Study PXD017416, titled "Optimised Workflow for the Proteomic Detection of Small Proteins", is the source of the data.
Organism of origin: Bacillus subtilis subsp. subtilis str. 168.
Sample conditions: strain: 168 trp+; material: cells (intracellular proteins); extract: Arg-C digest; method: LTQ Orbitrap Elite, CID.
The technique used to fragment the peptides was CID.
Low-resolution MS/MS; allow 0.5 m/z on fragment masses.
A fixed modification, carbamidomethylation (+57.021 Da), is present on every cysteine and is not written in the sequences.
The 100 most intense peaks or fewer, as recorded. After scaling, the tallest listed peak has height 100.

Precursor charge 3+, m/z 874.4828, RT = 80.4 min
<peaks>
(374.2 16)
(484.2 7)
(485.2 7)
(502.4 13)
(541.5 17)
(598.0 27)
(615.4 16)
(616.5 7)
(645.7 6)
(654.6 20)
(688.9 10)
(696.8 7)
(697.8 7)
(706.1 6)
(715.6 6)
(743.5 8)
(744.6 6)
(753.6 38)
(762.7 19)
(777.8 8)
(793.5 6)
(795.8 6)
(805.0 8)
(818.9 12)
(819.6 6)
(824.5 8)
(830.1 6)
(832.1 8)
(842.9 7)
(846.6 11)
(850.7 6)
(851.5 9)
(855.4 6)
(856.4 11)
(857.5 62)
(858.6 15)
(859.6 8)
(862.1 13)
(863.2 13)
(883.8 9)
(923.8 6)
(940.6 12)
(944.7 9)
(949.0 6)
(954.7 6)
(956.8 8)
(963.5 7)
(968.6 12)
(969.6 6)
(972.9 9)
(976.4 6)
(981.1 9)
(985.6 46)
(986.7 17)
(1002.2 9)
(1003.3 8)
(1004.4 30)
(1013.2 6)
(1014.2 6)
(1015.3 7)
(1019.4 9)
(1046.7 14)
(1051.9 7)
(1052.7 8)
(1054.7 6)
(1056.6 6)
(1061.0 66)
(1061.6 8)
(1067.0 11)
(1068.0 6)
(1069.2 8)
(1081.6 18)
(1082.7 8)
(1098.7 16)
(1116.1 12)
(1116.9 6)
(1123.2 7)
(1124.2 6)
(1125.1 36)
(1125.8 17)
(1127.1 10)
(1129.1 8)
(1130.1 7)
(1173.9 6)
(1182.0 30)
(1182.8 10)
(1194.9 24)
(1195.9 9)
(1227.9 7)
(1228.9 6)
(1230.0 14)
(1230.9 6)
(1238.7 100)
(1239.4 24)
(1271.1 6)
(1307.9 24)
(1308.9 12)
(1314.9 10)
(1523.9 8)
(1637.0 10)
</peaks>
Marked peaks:
374.2: y3 +NLK
502.4: y4 +Q
615.4: y5 +L
743.5: y6 +Q
857.5: y7 +N
985.6: y8 +Q
1098.7: y9 +I
1227.9: y10 +E
963.5: y17^2
824.5: b8
1081.6: b10 +EQ
541.5: b10^2
598.0: b11^2 +I
1307.9: b12 +I
654.6: b12^2
1523.9: b14 +SE
762.7: b14^2
1637.0: b15 +I
818.9: b15^2
1004.4: b18^2 +QNQ
1061.0: b19^2 +L
1125.1: b20^2 +Q
1182.0: b21^2 +N
1238.7: b22^2 +L
968.6: y8-NH3
954.7: y17-H2O^2
688.9: b13-H2O^2
753.6: b7 or b14-H2O^2
616.5: y5 iso1
858.6: y7 iso1
969.6: y8-NH3 iso1
986.7: y8 iso1
1082.7: b10 iso1
1228.9: y10 iso1
1308.9: b12 iso1
Call: (+26.02)-LVLSKEGAEQIISEIQNQLQNLK
How sure: medium, 75%
Could also be: another sequence or form, very low, 25%
Precursor neutral mass: 2620.427 Da